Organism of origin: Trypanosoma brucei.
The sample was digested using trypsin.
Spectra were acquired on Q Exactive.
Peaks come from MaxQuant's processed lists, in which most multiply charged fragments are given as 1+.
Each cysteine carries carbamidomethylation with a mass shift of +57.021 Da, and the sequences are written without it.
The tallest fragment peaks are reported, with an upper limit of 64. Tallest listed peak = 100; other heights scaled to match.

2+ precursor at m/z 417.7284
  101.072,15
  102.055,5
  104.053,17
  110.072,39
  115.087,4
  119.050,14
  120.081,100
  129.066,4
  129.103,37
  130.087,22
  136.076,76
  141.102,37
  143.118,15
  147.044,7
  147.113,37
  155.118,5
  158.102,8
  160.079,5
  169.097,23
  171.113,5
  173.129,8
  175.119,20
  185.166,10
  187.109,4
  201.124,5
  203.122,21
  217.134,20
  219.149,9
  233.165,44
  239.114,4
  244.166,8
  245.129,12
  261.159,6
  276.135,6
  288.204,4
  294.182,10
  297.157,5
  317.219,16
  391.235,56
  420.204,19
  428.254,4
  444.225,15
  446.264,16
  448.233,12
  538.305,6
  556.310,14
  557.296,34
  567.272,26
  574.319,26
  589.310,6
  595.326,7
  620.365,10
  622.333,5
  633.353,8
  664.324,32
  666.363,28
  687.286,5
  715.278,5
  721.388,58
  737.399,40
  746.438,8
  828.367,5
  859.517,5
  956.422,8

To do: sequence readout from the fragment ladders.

Precursor record: m/z 417.7284 | charge 2+ | neutral mass 833.442 Da.

y ladder as read from the C-terminus, with water plus a proton (19.018) as the base:
y1 147.113: +128.095 = K
y2 294.182: +147.069 = F
y3 391.235: +97.053 = P
y4 538.305: +147.070 = F
y5 595.326: +57.021 = G
y6 666.363: +71.037 = A
y7 737.399: +71.036 = A
Mass difference, last y ion to MH+: 97.05 = P

Reading from the N-terminal end, the b series starts at a proton (1.007):
b2 169.097: +168.090 = possibly A + P (order not shown)
b ion 297.157: +128.060 = possibly Q, or A + G (order not shown)
b ion 444.225: +147.068 = F
The whole peptide (MH+ - H2O) lies 372.21 above the last b ion, matching a gap, left open

Answer: the peptide is PAAGFPFK, with calculated mass 833.444 Da.

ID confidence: 99%
Peak labels:
120.08 immonium F
391.24 y3+
737.40 y7+
129.10 y1-H2O+
141.10 a2+
147.11 y1+
666.36 y6+
169.10 b2+
130.09 y1-NH3+
444.23 b5+
294.18 y2+
595.33 y5+
276.14 internal AGF
538.31 y4+
297.16 b4+